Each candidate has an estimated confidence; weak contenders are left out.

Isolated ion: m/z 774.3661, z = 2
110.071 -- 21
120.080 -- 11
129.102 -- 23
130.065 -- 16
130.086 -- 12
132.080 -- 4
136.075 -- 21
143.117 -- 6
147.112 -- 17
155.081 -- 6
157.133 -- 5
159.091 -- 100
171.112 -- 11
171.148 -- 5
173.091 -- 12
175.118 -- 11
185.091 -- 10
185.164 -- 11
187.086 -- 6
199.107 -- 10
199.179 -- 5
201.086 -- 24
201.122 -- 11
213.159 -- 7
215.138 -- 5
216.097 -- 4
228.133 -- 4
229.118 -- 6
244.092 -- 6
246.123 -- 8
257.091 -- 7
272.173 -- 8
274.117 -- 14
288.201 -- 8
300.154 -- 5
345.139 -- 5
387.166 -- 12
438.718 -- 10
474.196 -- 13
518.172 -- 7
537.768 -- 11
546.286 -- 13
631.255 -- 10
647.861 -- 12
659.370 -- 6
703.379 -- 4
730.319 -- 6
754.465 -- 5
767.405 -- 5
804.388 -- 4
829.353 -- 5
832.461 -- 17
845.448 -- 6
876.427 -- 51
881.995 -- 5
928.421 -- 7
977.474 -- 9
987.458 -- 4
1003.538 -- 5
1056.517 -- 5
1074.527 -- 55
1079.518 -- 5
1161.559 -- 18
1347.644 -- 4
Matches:
- AEWSPTPMC(cam)ELVK 0.99
Elemental formula: C68H106N16O21S2; Monoisotopic mass: 1546.7160 Da; Matched intensity: 62%; Measured neutral mass: 1546.718 Da; Order not fixed by the main ion series: A1-E2, P7-V12
Assigned peaks: y1-18 at 129.102, y1-17 at 130.086, y1 at 147.112, immonium W at 159.091, int(PT-28) at 171.112, a2 at 173.091, int(SP) at 185.091, int(LV-28) at 185.164, int(PT) at 199.107, b2 at 201.086, int(LV) at 213.159, int(WS-28) at 246.123, int(WS) at 274.117, b3 at 387.166, y7^2 at 438.718, b4 at 474.196, int(PMC(cam)E) at 518.172, y9^2 at 537.768, int(PMC(cam)EL) at 631.255, int(PMC(cam)ELV) at 730.319, y7 at 876.427, y8 at 977.474, y9-18 at 1056.517, y9 at 1074.527, y10 at 1161.559, y11 at 1347.644

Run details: Organism(s): Sparus aurata. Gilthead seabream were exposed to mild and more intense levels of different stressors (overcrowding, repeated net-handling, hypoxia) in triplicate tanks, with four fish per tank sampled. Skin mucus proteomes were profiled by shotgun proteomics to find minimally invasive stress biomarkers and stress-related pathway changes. Sample details: material: skin mucus; treatment: hypoxia. The digestion used trypsin. Acquired on Q Exactive.